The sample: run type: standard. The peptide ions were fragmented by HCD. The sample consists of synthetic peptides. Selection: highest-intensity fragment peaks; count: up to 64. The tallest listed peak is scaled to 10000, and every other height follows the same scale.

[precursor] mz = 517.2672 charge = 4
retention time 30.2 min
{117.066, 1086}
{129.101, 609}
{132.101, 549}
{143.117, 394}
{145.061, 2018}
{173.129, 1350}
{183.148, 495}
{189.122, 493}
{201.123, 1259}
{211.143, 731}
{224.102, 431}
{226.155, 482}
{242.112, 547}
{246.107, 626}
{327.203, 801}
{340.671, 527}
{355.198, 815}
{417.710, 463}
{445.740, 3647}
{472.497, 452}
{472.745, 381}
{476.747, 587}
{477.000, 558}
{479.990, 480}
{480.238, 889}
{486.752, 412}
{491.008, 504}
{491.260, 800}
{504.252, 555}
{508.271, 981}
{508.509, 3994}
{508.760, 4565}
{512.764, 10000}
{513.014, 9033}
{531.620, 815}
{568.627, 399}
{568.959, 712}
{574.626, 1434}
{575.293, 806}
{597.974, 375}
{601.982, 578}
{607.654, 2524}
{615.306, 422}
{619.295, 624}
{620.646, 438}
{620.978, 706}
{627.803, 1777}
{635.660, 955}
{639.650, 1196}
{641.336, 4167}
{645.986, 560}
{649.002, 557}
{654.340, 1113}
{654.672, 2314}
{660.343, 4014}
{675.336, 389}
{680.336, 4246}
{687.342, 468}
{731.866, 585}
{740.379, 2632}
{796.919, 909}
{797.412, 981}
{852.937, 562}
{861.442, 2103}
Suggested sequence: SGTVELPKPSLC[Carbamidomethyl]HRNSNGL 99%
Modified residues: carbamidomethylation on C12; Formula: C86H144N28O29S; Share of listed intensity explained: 55%; Bonds covered: 9 of 18
Annotated peaks: parent-H2O++++ (512.764) | parent-NH3++++ (513.014) | y(17)+++ (641.336) | y(6) (660.343) | y(13)++ (740.379) | y(16)+++ (607.654) | y(15)++ (861.442) | b(2) (145.061) | y(11)++ (627.803) | y(15)+++ (574.626) | internal TV-CO (173.129) | internal TV (201.123) | a(2) (117.066) | y(14)++ (796.919) | y(14)+++ (531.620) | internal LP (211.143) | b(3) (246.107) | y(11)-NH3++ (619.295) | y(13)-NH3++ (731.866) | y(15)-NH3++ (852.937) | y(1) (132.101) | internal LP-CO (183.148) | y(2) (189.122) | internal PK (226.155)